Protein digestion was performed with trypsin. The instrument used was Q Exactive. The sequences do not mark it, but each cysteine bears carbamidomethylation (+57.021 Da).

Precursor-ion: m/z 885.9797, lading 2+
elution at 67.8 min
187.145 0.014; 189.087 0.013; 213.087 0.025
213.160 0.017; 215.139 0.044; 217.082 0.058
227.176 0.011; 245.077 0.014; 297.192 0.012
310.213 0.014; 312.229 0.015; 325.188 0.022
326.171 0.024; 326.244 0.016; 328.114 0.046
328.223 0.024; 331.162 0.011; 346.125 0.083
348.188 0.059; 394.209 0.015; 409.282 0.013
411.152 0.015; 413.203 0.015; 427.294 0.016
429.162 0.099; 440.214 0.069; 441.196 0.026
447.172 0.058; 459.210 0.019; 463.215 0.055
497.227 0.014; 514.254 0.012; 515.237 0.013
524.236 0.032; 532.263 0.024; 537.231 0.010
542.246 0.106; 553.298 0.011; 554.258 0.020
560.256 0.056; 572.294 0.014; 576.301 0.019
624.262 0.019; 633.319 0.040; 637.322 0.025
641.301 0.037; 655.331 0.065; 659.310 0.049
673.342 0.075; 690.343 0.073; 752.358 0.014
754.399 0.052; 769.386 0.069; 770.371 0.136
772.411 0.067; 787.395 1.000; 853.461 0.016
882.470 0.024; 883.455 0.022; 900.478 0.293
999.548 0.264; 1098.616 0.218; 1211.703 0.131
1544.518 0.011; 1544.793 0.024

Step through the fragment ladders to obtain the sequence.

With a charge of 2+, the precursor at m/z 885.9797 amounts to 1769.945 Da as a neutral molecule.

Reading the y ions from the C-terminus, with water plus a proton (19.018) as the start:
y? 348.188: +329.170 = a stretch of undetermined residues
y? 463.215: +115.027 = D
y? 576.301: +113.086 = L/I
y? 633.319: +57.018 = G
y? 690.343: +57.024 = G
y? 787.395: +97.052 = P
y? 900.478: +113.083 = L/I
y? 999.548: +99.070 = V
y? 1098.616: +99.068 = V
y? 1211.703: +113.087 = L/I
How far from the last y ion to MH+? 559.25 = a stretch of undetermined residues

In the b series, reading runs from the N-terminus and begins at a proton (1.007):
b2 217.082: +216.075 = possibly D + T, or E + S (order not shown)
b3 346.125: +129.043 = E
b4 447.172: +101.047 = T
b5 560.256: +113.084 = L/I
b6 673.342: +113.086 = L/I
b7 772.411: +99.069 = V

Putting the steps together: <gap 216.075>ETLLVVLPGGLD<gap 329.170>. This is not a full sequence. Any L could be I.

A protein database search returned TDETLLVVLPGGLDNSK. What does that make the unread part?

216.075 = TD (calculated 216.075)
329.170 = NSK (calculated 329.170)
Total: 1769.941 Da calculated, 1769.945 Da from the precursor.

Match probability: 99%
Fragment annotation: internal TL-CO = 187.145, a2 = 189.087, internal LV = 213.160, internal TL = 215.139, b2 = 217.082, internal LL = 227.176, internal DE = 245.077, internal VLP = 310.213, internal LVV = 312.229, internal LPGG = 325.188, internal LLV = 326.244, b3-H2O = 328.114, internal TLL = 328.223, y3-NH3 = 331.162, b3 = 346.125, y3 = 348.188, internal VVLP = 409.282, internal TLLV = 427.294, b4-H2O = 429.162, internal PGGLD = 440.214, b4 = 447.172, internal DETL = 459.210, y4 = 463.215, a5 = 532.263, b5-H2O = 542.246, internal PGGLDN = 554.258, b5 = 560.256, y5 = 576.301, y6 = 633.319, b6-H2O = 655.331, b6 = 673.342, y7 = 690.343, b7-H2O = 754.399, y8-H2O = 769.386, y8-NH3 = 770.371, b7 = 772.411, y8 = 787.395, b8-H2O = 853.461, y9-H2O = 882.470, y9-NH3 = 883.455, y9 = 900.478, y10 = 999.548, y11 = 1098.616, y12 = 1211.703